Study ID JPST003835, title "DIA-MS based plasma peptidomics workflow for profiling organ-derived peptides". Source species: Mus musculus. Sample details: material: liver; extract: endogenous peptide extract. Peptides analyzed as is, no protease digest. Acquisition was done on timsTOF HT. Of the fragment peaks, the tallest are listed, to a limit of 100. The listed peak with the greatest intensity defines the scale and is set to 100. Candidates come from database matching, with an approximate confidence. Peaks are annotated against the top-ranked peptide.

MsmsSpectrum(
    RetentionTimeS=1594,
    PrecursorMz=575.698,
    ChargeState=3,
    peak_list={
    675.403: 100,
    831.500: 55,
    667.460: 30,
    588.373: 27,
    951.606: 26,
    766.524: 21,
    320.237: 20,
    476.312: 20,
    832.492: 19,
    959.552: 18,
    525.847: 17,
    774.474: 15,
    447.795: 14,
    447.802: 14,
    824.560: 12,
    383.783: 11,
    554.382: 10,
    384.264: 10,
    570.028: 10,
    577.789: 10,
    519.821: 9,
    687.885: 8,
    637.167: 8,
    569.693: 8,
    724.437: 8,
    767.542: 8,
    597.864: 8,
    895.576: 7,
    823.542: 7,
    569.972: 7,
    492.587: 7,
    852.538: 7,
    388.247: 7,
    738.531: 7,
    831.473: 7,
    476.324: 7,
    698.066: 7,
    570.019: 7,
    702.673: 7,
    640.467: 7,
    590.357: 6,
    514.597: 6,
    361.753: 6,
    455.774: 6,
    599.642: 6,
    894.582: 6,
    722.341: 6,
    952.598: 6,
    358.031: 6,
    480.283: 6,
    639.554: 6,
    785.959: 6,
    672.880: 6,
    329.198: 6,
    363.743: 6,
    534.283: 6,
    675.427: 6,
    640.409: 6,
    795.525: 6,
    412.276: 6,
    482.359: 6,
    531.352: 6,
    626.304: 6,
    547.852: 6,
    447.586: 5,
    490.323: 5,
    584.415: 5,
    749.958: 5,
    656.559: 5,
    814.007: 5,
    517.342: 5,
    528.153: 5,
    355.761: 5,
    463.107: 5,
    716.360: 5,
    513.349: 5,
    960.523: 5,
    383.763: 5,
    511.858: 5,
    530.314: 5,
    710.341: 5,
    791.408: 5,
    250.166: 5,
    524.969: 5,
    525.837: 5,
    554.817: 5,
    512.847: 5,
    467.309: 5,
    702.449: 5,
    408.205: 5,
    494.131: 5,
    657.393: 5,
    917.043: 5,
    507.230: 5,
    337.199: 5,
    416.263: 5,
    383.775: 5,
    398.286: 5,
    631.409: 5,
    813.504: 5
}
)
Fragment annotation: y(5) at 531.352 | y(6) +G at 588.373 | y(7) +S at 675.403 | y(8) +V at 774.474 | y(9) +G at 831.500 | y(11) +GA at 959.552 | y(11) 2+ at 480.283 | y(17) 2+ at 813.504 | b(3) +VKR at 384.264 | b(5) +VA at 554.382 | b(6) +I at 667.460 | b(7) +V at 766.524 | b(7) 2+ at 383.763 | b(8) +G at 823.542 | b(8) 2+ at 412.276 | b(9) +A at 894.582 | b(9) 2+ at 447.795 | b(10) +G at 951.606 | b(10) 2+ at 476.312 | b(11) 2+ +V at 525.847 | b(13) 2+ +SG at 597.864 | y(5)-H2O at 513.349 | y(7)-H2O at 657.393 | y(7)-H2O 2+ at 329.198 | b(10)-H2O 2+ at 467.309 | b(16)-H2O 2+ at 724.437 | a(7) at 738.531 | precursor-H2O 3+ at 569.693 | precursor-NH3 3+ at 570.019 | precursor-H2O 3+ 13C at 570.028 | y(17) 2+ 13C at 814.007
Top hit: VKRVAIVGAGVSGLASIK (confidence 0.99)
Molecular formula: C77H141N23O21
Theoretical neutral mass: 1724.0672 Da
Bonds covered: 11 of 17
Protein match: Flavin-containing monooxygenase 1 (Fmo1, P50285)
Taxon: Mus musculus
Residues the ladder does not order: K2-R3, V4-A5, L14-K18